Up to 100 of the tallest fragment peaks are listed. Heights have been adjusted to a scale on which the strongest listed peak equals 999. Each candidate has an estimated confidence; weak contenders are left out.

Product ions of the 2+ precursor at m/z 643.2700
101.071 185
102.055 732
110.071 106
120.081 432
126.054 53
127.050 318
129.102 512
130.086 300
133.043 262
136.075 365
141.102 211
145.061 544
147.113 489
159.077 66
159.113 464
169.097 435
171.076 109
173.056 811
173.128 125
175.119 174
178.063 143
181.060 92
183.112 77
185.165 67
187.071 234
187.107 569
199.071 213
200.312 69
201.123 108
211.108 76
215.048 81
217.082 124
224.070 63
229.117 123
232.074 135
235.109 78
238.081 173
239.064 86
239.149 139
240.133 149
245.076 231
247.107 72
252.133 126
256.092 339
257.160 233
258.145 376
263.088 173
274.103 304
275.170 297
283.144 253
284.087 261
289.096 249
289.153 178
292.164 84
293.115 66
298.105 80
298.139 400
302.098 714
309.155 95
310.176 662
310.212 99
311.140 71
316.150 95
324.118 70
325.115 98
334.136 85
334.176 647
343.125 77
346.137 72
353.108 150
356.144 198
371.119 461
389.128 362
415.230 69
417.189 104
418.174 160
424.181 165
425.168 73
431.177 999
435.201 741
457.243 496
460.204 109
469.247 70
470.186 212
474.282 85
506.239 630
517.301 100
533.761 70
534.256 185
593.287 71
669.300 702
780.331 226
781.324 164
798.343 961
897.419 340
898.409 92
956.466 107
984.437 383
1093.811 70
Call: N(+0.98)GESVEYAC(+57.02)QK
How sure: 99%
Close rivals: n/a
Chemical formula: C52H80N14O22S | Calculated monoisotopic mass: 1284.5292 Da | Intensity explained: 50% | Bond coverage: 9 of 10 | From protein: Complement factor H (cfhl5, A0ABM3CBB4) | Residues: 313-323 | Measured neutral mass: 1284.525 Da
Fragment assignments:
y1: 147.113
y2: 275.170
y3: 435.201
y4: 506.239
y5: 669.300
y6: 798.343
y7: 897.419
y8: 984.437
b2: 173.056
b3: 302.098
b4: 389.128
y1-H2O: 129.102
y1-NH3: 130.086
y2-H2O: 257.160
y2-NH3: 258.145
y3-H2O: 417.189
y3-NH3: 418.174
y6-H2O: 780.331
y6-NH3: 781.324
b3-H2O: 284.087
b4-H2O: 371.119
b5-H2O: 470.186
a2: 145.061
a3: 274.103
int(ESV-H2O): 298.139
int(ESV): 316.150
imm(Q): 101.071
imm(E): 102.055
imm(C(cam)): 133.043
imm(Y): 136.075

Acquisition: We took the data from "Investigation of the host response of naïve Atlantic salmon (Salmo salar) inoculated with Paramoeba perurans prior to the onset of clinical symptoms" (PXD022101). Source species: Salmo salar. Recorded for this sample: material: blood serum. Cleavage enzyme: trypsin. Data were collected with HCD fragmentation on Q Exactive.